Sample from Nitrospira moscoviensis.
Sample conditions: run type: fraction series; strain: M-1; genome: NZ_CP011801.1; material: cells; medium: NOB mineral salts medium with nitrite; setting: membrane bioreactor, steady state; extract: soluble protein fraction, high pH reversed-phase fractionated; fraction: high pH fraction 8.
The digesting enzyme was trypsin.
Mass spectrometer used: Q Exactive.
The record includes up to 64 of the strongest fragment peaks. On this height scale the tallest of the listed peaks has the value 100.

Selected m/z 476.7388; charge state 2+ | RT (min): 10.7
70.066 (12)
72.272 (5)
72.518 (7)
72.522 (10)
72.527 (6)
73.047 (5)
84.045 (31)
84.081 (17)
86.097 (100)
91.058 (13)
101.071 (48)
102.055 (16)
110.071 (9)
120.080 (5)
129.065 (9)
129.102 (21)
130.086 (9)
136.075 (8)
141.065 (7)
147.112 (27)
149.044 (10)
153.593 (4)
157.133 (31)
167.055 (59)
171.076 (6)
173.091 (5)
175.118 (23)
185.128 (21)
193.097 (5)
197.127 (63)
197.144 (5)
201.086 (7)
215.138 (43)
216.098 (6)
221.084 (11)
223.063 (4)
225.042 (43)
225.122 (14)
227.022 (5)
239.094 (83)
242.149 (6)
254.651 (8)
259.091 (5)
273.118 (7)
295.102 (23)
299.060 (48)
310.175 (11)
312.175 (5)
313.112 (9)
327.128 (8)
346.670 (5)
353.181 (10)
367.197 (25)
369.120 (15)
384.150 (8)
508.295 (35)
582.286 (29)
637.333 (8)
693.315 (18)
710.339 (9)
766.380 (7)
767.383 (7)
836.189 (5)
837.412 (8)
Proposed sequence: ELQSQGYK - firm
Matched intensity: 40%
Protein: Isocitrate dehydrogenase [NADP] (idh, A0A0K2G8E9)
Position in protein: 100-107
Protein's organism: Nitrospira moscoviensis
Precursor neutral mass: 951.463 Da
Order not shown by the fragments: E1-L2, S4-Q5
Peak labels:
86.097,immonium L/I
101.071,immonium Q
215.138,a2
84.045,immonium E-H2O
582.286,y5
147.112,y1
367.197,y3
129.102,y1-H2O
693.315,y6-NH3
84.081,immonium K-NH3
102.055,a1
225.122,b2-H2O
310.175,y2
353.181,b3-H2O
710.339,y6
130.086,y1-NH3
136.075,immonium Y
273.118,int SQG
346.670,y6-H2O^2